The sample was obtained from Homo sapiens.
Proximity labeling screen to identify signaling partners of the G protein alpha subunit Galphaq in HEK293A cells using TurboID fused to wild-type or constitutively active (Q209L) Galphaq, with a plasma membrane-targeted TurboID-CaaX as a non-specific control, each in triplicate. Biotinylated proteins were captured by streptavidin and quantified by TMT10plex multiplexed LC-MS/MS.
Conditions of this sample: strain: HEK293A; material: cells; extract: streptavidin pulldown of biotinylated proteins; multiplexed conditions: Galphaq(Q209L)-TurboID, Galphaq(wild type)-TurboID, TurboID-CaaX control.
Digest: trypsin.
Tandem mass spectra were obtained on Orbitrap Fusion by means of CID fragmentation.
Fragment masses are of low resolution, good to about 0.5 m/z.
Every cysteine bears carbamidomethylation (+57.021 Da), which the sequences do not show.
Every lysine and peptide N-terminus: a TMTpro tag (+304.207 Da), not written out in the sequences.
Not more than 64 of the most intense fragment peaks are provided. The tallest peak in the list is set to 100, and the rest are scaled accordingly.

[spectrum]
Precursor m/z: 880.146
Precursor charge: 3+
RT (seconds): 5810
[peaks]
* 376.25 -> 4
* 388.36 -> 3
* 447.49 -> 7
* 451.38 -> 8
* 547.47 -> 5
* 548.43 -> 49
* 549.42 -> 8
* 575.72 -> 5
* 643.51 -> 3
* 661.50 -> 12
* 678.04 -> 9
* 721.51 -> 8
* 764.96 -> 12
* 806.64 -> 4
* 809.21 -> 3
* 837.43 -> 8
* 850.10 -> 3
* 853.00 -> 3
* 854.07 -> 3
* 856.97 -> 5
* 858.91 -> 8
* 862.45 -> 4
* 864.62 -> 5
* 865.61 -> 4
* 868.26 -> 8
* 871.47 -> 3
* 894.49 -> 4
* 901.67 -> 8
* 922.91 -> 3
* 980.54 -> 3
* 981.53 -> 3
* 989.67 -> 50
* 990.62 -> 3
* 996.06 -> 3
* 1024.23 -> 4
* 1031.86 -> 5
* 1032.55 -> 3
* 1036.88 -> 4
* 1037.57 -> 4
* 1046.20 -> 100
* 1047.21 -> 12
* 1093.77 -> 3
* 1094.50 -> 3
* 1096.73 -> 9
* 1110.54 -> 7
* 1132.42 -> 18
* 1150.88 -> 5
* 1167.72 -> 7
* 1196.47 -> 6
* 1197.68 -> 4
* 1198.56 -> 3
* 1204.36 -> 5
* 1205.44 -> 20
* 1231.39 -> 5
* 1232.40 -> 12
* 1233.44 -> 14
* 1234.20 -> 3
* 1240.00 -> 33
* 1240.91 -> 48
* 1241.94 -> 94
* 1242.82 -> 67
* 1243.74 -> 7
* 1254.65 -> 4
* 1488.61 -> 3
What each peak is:
451.38: y1+
661.50: y3+
1093.77: y4+
1150.88: y5+
678.04: y7++
721.51: y8++
901.67: y12++
1096.73: y15++
1132.42: y16++
376.25: b1+
447.49: b2+
837.43: b5+
894.49: b6+
981.53: b7+
1110.54: b8+
1488.61: b12+
989.67: b14++
643.51: y3-H2O+
980.54: b14-H2O++
548.43: y2+ or b3+
1046.20: b15++ or y14++
Peptide: AATCEGSESSGFGKLPK
Estimated probability: 99%
Lower-ranked matches: none in contention
Mods: only the fixed ones; Chemical formula: C96[13C]21H191N23[15N]6O36S; Bond coverage: 12 of 16; Protein match: Centrosomal protein of 131 kDa (CEP131, Q9UPN4); Residues: 215-231